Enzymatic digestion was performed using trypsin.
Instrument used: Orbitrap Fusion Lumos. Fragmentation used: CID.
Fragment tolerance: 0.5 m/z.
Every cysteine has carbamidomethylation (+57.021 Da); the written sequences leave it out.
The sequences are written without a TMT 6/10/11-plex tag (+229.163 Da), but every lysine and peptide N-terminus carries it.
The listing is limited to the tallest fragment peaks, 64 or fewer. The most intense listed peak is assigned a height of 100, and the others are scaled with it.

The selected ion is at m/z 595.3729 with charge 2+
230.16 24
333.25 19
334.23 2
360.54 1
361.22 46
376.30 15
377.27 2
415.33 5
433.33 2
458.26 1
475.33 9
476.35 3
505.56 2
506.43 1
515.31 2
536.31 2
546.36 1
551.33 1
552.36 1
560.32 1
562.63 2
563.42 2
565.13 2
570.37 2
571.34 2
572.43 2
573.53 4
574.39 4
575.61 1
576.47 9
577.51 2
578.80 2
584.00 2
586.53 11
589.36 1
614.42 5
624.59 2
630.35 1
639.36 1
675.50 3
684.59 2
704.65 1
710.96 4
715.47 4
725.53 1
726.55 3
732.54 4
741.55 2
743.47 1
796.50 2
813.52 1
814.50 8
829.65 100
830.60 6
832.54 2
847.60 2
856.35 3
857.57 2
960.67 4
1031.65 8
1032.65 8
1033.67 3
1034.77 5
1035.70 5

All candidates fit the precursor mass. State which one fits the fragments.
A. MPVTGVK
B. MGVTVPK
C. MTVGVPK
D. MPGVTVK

D, MPGVTVK. Matched b and y ions by option: 9 for A, 6 for B, 6 for C and 13 for D.

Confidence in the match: 0.99
Ions assigned:
333.25 a_1
361.22 b_1
376.30 y_1
377.27 y_1 M+1
415.33 y_6++
475.33 y_2
476.35 y_2 M+1
576.47 y_3
577.51 y_3 M+1
586.53 precursor-H2O++
614.42 b_4
675.50 y_4
732.54 y_5
814.50 b_6
829.65 y_6
830.60 y_6 M+1